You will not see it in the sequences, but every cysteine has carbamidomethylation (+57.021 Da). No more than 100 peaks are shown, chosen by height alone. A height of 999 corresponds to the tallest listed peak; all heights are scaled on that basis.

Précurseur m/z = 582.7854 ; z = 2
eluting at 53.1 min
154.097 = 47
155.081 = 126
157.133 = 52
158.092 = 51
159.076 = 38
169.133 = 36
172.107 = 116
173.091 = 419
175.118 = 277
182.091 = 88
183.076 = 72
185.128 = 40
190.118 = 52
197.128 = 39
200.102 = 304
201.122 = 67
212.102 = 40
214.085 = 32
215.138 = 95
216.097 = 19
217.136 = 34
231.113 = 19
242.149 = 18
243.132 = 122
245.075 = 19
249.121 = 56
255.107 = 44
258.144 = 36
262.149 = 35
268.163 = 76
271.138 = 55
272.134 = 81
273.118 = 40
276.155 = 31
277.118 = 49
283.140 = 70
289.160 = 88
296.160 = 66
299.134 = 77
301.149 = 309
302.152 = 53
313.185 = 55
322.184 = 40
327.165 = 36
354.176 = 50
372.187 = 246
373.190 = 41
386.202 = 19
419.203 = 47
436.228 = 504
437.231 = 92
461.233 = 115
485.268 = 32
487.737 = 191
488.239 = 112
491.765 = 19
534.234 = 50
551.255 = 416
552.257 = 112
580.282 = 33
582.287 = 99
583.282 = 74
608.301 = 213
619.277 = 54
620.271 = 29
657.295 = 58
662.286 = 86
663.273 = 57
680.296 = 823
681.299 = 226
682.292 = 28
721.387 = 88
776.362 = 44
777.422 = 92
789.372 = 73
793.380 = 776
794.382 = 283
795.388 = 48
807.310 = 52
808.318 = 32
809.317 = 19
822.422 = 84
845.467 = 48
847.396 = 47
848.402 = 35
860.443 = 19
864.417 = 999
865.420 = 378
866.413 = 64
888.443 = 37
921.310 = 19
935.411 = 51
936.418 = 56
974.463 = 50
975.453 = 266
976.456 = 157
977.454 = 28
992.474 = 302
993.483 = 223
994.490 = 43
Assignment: TAQAIEDFNR, probability 0.99
PTMs: none
Error: -0.7 ppm
Intensity explained: 77%
Bond coverage: 8 of 9
Order not fixed by the main ion series: T1-A2
Assignments:
mz,ion
175.118,y1
289.160,y2
436.228,y3
551.255,y4
680.296,y5
793.380,y6
864.417,y7
992.474,y8
173.091,b2
301.149,b3
372.187,b4
485.268,b5
158.092,y1-NH3
272.134,y2-NH3
419.203,y3-NH3
662.286,y5-H2O
663.273,y5-NH3
847.396,y7-NH3
974.463,y8-H2O
975.453,y8-NH3
487.737,y8-H2O++
155.081,b2-H2O
283.140,b3-H2O
354.176,b4-H2O
157.133,AI-CO internal
172.107,AQ-CO internal
185.128,AI internal
200.102,AQ internal
215.138,IE-CO internal
243.132,IE internal
245.075,ED internal
271.138,AQA internal
313.185,QAI internal
302.152,b3 isotope
373.190,b4 isotope
437.231,y3 isotope
488.239,y8-H2O++ isotope
552.257,y4 isotope
681.299,y5 isotope
794.382,y6 isotope
795.388,y6 2nd isotope
848.402,y7-NH3 isotope
865.420,y7 isotope
976.456,y8-NH3 isotope
977.454,y8-NH3 2nd isotope
993.483,y8 isotope
994.490,y8 2nd isotope

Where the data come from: Digestion enzyme: trypsin. Fragmentation was carried out by HCD, with Q Exactive as the instrument.